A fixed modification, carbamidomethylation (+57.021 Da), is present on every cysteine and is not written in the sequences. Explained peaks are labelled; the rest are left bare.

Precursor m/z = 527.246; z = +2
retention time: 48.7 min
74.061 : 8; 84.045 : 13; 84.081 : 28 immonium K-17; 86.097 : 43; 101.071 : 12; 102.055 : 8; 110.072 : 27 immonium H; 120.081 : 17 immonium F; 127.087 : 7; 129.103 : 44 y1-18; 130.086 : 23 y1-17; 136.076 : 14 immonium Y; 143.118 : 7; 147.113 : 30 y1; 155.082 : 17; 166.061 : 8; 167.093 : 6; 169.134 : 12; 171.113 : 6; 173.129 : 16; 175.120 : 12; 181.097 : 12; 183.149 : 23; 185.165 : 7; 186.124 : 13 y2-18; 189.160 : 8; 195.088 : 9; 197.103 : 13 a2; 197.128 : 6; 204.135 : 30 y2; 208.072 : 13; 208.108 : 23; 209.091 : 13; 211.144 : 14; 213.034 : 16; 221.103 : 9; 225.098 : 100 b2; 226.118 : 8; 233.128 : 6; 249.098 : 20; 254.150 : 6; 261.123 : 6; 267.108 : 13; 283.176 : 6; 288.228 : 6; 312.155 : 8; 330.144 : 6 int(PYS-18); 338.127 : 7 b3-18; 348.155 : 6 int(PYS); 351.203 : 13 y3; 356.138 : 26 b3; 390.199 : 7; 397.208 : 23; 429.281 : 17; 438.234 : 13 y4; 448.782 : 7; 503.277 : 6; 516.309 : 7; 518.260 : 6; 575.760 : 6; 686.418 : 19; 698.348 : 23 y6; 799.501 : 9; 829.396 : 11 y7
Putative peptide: SHMPYSFGK
Confidence in the match: firm, 99%
Elemental formula: C48H68N12O13S | Theoretical neutral mass: 1052.4750 Da | Share of listed intensity explained: 47% | Bonds covered: 6 of 8 | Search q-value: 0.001 | Source protein: Probable N-acetylgalactosaminyltransferase 7 (gly-7, O61397) | Residues: 391-399 | Neutral mass: 1052.477 Da | Residues whose order the peaks leave open: S1-H2, P4-Y5

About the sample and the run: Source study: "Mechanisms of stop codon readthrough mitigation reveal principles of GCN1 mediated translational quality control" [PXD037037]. Species listed for the study: Caenorhabditis elegans and Homo sapiens. Proteins were proteolysed with trypsin. Note that the data were acquired on Q Exactive HF with HCD fragmentation.